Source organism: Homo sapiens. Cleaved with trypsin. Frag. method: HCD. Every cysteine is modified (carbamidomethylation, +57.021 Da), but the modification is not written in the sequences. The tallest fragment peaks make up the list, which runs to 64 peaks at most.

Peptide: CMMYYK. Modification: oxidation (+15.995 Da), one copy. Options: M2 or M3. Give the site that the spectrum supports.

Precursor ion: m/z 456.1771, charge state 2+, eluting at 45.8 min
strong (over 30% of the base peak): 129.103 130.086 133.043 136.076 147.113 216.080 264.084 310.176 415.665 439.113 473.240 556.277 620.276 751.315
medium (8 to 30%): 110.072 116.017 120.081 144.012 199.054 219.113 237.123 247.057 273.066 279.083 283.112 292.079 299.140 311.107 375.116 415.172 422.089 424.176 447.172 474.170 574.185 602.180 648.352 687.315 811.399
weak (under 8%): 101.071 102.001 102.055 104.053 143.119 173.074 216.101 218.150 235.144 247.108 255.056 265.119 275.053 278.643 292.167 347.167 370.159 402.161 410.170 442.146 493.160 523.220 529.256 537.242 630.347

The peptide is CMM[+15.9949]YYK; the site is M3. Looking at b2 at 292.079 and y4 at 620.276, the match is with M3, not with M2.

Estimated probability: 99%
Fragment annotation:
ion	m/z
immonium M	104.05
y1-H2O	129.10
y1-NH3	130.09
a1	133.04
immonium Y	136.08
y1	147.11
a2	264.08
internal MM[+15.9949]	279.08
internal M[+15.9949]Y-CO	283.11
b2	292.08
y2-H2O	292.17
y2	310.18
internal M[+15.9949]Y	311.11
b3-CH4SO	375.12
prec-CH4SO++	424.18
b3	439.11
internal MM[+15.9949]Y	442.15
prec-H2O++	447.17
y3	473.24
internal M[+15.9949]YY	474.17
y4-CH4SO	556.28
a4	574.19
b4	602.18
y4	620.28
y5-CH4SO	687.32
y5	751.32